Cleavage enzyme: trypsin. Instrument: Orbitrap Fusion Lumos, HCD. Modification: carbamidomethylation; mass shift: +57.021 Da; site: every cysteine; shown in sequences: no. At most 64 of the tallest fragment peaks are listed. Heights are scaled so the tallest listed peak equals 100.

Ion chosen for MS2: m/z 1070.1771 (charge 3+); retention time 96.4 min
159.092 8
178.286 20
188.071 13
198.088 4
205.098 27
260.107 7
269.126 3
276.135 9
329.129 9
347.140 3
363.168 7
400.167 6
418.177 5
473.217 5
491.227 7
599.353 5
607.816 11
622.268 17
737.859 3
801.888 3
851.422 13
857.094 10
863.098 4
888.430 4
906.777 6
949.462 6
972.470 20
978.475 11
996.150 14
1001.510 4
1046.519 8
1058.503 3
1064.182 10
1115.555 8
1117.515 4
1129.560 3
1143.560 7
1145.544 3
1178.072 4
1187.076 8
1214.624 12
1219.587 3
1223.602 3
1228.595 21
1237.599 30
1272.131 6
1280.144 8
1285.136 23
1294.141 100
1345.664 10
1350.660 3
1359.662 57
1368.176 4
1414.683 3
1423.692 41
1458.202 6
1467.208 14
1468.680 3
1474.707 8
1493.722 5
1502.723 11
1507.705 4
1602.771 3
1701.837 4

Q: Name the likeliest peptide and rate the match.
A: RLDTLCELNVMEQVYNLGHSTIMQSAW
Chance of being right: 0.90
Could also be: none in contention

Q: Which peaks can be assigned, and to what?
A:
  1294.141 b22++
  1359.662 b23++
  1423.692 b24++
  1237.599 b21++
  205.098 y1
  1285.136 b22-H2O++
  1228.595 b21-H2O++
  622.268 y5
  1467.208 b25++
  851.422 b14++
  1214.624 b10
  607.816 b10++
  1502.723 b26++
  1345.664 b11
  1064.182 prec-H2O+++
  329.129 int. MQS-H2O
  276.135 y2
  1474.707 b12
  1046.519 b17++
  1115.555 b9
  1187.076 b20++
  159.092 Imm-W
  260.107 int. MQ
  363.168 y3
  491.227 y4
  1143.560 b19++
  1458.202 b25-H2O++
  418.177 int. MQSA
  473.217 y4-H2O
  599.353 b5
  1493.722 b26-H2O++
  1001.510 b8
  1117.515 y10
  1701.837 b14
  888.430 b7
  1507.705 y13
  1178.072 b20-H2O++
  737.859 b12++
  1602.771 b13
  347.140 int. MQS
  801.888 b13++
  1350.660 b23-H2O++
  1414.683 b24-H2O++

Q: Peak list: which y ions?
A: y1, y2, y3, y4, y5, y10 and y13.

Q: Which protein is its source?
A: Carbonic anhydrase 2 (can, P61517), residues 142 to 168.

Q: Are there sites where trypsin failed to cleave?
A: 1, namely after R1.